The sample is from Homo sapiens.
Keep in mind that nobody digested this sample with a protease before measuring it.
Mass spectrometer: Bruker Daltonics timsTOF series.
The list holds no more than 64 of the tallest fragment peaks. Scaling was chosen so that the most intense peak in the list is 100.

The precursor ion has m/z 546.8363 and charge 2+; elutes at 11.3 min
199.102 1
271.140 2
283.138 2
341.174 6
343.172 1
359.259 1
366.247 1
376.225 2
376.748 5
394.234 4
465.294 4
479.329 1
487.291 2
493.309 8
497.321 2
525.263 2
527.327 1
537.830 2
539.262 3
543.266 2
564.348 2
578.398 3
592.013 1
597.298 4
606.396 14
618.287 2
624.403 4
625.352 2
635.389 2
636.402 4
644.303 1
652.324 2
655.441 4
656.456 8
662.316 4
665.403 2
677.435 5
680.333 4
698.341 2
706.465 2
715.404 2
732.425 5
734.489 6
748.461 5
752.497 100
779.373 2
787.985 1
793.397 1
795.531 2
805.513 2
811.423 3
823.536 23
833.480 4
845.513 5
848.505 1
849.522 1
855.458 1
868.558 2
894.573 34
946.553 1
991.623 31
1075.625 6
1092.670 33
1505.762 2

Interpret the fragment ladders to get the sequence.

The precursor appears at m/z 546.8363 with charge 2+; its neutral mass is 1091.658 Da.

y fragments, read from the C-terminus, starting with one water and one proton (19.018):
y(n) 359.259: +340.241 = an unread stretch
y(n) 655.441: +296.182 = an unread stretch
y(n) 752.497: +97.056 = P
y(n) 823.536: +71.039 = A
y(n) 894.573: +71.037 = A
y(n) 991.623: +97.050 = P
The gap from the last y ion to the whole peptide (MH+) is 101.04, which corresponds to T

b fragments, read from the N-terminus, starting with one proton (1.007):
b2 199.102: +198.095 = possibly P + T (order not shown)
b4 341.174: +142.072 = maybe A + A
b(n) 833.480: +492.306 = an unread stretch
b(n) 946.553: +113.073 = L/I
Last b ion to whole peptide (MH+, less water): 128.10 = K

b 833.480 plus y 359.259 differs from the neutral mass plus two protons by 99.07 = V

The steps fix TPAAP(296.182 Da)VLK, where a mass stands for residues that they leave open. L is written for L/I.

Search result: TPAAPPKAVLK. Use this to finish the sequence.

The gap of 296.182 is PKA, calculated 296.185.
The peptide's calculated mass is 1091.670 Da.

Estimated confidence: 0.99
Peak labels:
- 199.102: b2
- 341.174: b4
- 359.259: y3
- 376.748: y7(2+)
- 394.234: int(APPK)
- 493.309: int(PPKAV)
- 537.830: prec-H2O(2+)
- 606.396: int(PPKAVL)
- 655.441: y6
- 752.497: y7
- 823.536: y8
- 833.480: b9
- 894.573: y9
- 946.553: b10
- 991.623: y10
- 1092.670: prec